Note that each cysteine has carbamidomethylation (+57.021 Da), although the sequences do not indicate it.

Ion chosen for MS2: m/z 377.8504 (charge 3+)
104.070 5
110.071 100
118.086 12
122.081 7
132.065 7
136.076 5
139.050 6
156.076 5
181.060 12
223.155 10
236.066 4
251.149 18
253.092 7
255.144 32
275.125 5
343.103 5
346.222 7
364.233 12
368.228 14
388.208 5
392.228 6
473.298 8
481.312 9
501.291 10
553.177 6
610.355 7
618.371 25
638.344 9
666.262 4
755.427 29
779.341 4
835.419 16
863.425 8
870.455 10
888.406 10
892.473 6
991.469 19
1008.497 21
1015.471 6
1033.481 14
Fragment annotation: 118.086 is y1; 255.144 is y2; 368.228 is y3; 481.312 is y4; 618.371 is y5; 755.427 is y6; 870.455 is y7; 223.155 is int(HI-CO); 251.149 is int(HI); 253.092 is int(DH); 275.125 is int(HH); 364.233 is int(HIL); 388.208 is int(HHI); 501.291 is int(HHIL); 110.071 is imm H
Best candidate: NM[Oxidation]DHHILHV (confidence 0.99)
Mods: oxidation on M2
Calculated mass: 1130.5291 Da
Error: +0.2 ppm

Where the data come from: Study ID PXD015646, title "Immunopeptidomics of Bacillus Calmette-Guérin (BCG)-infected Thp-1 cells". A protease was not used on the sample before the peptides were measured. Measured on Orbitrap Fusion Lumos.